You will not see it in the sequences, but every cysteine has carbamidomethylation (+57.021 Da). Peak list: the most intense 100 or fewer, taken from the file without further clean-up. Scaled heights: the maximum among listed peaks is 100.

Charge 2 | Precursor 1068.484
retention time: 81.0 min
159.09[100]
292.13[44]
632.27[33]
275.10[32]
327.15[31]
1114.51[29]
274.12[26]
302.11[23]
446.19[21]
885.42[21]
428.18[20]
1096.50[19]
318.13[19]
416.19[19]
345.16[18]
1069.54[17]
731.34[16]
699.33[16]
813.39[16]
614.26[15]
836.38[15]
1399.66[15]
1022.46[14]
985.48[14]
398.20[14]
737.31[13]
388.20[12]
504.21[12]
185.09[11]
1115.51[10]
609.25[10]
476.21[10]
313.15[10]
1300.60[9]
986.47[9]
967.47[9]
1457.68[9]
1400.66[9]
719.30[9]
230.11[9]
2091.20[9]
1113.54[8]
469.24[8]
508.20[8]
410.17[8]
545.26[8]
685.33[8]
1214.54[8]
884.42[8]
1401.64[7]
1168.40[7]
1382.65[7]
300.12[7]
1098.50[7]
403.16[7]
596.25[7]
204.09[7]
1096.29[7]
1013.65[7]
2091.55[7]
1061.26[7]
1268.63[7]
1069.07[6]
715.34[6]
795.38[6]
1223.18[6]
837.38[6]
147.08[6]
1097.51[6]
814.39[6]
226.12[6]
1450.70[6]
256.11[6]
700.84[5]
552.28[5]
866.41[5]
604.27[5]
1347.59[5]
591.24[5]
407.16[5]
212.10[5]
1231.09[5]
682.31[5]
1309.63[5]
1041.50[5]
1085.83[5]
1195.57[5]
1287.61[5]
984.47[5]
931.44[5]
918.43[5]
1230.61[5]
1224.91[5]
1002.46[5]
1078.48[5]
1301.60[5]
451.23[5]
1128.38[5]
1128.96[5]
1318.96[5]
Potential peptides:
- WSAAPTAQATEWVGATTDWS, probability 98%
Theoretical neutral mass: 2134.9596 Da
Neutral mass: 2134.953 Da
Interpreted peaks:
ion	m/z
y2+	292.13
y3+	407.16
y4+	508.20
y5+	609.25
y7+	737.31
y8+	836.38
y9+	1022.46
b2+	274.12
b3+	345.16
b4+	416.19
b7+	685.33
b8+	813.39
b9+	884.42
b10+	985.48
b11+	1114.51
b12+	1300.60
b13+	1399.66
y5-H2O+	591.24
y7-H2O+	719.30
b2-H2O+	256.11
b3-H2O+	327.15
b8-H2O+	795.38
b9-H2O+	866.41
b10-H2O+	967.47
b11-H2O+	1096.50
b13-NH3+	1382.65
a4+	388.20
internal SAA-H2O	212.10
internal SAA	230.11
internal TTD-H2O	300.12
internal DW	302.11
internal TTD	318.13
internal PTAQ	398.20
internal TDW	403.16
internal PTAQA	469.24
internal TTDW	504.21
imm W	159.09
b8+ 13C	814.39
y8+ 13C	837.38
b11-H2O+ 13C	1097.51
b11+ 13C	1115.51
b12+ 13C	1301.60
b13+ 13C	1400.66

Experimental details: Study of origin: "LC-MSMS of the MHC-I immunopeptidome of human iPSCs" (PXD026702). Species sampled: Homo sapiens. No digest: the peptides were measured without adding a protease. Data were collected on Q Exactive HF.